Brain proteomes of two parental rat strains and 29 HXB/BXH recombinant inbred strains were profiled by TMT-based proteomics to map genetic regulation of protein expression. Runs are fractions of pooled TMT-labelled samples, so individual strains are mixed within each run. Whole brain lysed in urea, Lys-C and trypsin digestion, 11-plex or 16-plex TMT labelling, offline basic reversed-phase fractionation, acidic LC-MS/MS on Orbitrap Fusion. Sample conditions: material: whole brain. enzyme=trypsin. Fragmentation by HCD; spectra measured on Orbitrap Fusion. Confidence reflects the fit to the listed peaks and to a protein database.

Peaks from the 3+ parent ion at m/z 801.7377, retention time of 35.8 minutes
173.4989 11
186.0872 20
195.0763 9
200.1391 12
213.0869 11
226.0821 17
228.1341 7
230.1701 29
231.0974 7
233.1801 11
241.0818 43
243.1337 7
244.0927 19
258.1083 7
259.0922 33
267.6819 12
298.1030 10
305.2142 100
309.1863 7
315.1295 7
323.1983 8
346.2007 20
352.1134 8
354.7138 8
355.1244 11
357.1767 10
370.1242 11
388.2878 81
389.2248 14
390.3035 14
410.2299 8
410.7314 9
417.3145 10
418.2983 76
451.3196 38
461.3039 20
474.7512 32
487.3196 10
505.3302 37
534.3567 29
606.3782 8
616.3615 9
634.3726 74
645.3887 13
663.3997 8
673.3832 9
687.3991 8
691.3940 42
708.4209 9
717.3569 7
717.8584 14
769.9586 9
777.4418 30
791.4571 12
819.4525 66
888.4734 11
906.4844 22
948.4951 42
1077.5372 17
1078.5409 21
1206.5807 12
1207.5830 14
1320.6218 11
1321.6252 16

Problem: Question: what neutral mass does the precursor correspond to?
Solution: That works out to 2402.191 Da: (m/z − 1.00728) × 3.

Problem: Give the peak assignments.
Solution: 451.3196: y1 | 418.2983: b1 | 505.3302: b2 | 634.3726: b3 | 691.3940: b4 | 819.4525: b5 | 948.4951: b6 | 1077.5372: b7 | 1206.5807: b8 | 1320.6218: b9 | 534.3567: y2-CH4SO | 777.4418: y4-CH4SO | 906.4844: y5-CH4SO | 487.3196: b2-H2O | 616.3615: b3-H2O | 673.3832: b4-H2O | 390.3035: a1 | 606.3782: a3 | 663.3997: a4 | 791.4571: a5 | 315.1295: int(EGQ) | 357.1767: int(ENL) | 305.2142: whole tag | 1078.5409: b7 isotope | 1207.5830: b8 isotope | 1321.6252: b9 isotope

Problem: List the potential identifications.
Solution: (+304.21)-LSEGQEEENLENEM(+15.99)K(+304.21) (90%)

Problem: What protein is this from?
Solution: Rab GTPase-binding effector protein 1 (Rabep1, O35550), residues 161 to 175.

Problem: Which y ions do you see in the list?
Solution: y1.

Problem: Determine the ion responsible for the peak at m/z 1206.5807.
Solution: The signal at m/z 1206.5807 is annotated b8: the first 8 residues (LSEGQEEE), charge 1+.